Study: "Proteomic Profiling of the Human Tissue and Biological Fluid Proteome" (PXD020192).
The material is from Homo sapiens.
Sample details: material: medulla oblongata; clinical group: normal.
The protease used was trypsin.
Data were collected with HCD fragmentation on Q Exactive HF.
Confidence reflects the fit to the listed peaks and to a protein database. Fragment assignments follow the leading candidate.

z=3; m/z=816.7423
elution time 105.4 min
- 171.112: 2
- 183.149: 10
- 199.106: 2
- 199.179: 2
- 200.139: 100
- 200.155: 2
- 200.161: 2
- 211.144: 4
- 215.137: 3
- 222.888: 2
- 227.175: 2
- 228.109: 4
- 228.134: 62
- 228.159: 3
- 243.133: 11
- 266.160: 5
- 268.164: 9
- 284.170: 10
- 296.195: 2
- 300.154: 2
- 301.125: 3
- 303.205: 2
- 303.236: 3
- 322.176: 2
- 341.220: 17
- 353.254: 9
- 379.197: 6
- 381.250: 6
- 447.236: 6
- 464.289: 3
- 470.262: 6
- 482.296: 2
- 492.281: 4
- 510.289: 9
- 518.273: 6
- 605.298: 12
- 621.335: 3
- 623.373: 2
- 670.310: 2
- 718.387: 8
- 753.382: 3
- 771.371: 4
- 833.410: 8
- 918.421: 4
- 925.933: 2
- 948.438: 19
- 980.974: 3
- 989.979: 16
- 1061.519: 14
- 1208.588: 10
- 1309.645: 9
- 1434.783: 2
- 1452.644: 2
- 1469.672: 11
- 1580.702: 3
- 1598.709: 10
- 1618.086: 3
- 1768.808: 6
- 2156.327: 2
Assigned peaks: 284.170 = y2; 447.236 = y3; 518.273 = y4; 605.298 = y5; 718.387 = y6; 833.410 = y7; 948.438 = y8; 1061.519 = y9; 1208.588 = y10; 1309.645 = y11; 1469.672 = y12; 1598.709 = y13; 1768.808 = y15; 989.979 = y17²⁺; 228.134 = b2; 341.220 = b3; 470.262 = b4; 266.160 = y2-H2O; 1452.644 = y12-NH3; 1580.702 = y13-H2O; 980.974 = y17-H2O²⁺; 200.139 = a2; 171.112 = int(LG); 183.149 = int(PL-CO); 199.179 = int(LL-CO); 211.144 = int(PL); 215.137 = int(LE-CO); 227.175 = int(LL); 243.133 = int(LE); 268.164 = int(PLG); 300.154 = int(GLE); 381.250 = int(PLGL); 510.289 = int(PLGLE)
Call: [Carbamidomethyl]-GLLEPLGLEC[Carbamidomethyl]TFIDDISAYHK
Match confidence: 75%
Alternative assignments: anything else - 25%
Precursor neutral mass: 2447.205 Da